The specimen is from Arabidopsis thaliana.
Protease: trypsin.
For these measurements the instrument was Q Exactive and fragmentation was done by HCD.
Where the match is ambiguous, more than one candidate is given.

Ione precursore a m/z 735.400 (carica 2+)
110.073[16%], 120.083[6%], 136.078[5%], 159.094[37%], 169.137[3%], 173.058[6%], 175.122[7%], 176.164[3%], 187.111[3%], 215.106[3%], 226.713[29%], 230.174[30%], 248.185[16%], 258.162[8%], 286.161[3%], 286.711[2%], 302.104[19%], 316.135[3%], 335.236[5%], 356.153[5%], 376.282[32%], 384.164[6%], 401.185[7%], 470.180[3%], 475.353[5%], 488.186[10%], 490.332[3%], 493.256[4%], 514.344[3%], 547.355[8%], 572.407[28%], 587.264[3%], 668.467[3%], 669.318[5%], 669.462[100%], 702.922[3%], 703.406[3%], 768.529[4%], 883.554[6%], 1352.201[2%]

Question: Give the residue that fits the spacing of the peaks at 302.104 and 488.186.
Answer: The spacing comes out at 186.082. That corresponds to tryptophan (W), residue mass 186.079.

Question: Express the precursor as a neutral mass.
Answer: The expression (m/z − 1.00728) × 2 evaluates to 1468.785 Da.

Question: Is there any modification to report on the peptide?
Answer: Yes, this peptide carries a TMT 6/10/11-plex tag on K11.

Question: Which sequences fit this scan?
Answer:
* DGEWVDVPPVK(+229.16): 90%

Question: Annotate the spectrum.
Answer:
imm. W 159.09
b(2) 173.06
internal VD-CO 187.11
internal VD 215.11
tag ion 230.17
internal WV-CO 258.16
internal WV 286.16
b(3) 302.10
internal EW 316.14
y(1) 376.28
internal WVD 401.19
y(2) 475.35
b(4) 488.19
y(3) 572.41
y(4) 669.46
y(5) 768.53
y(6) 883.55

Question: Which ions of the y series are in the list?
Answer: y1, y2, y3, y4, y5 and y6.

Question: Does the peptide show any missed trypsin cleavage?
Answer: Count: 0.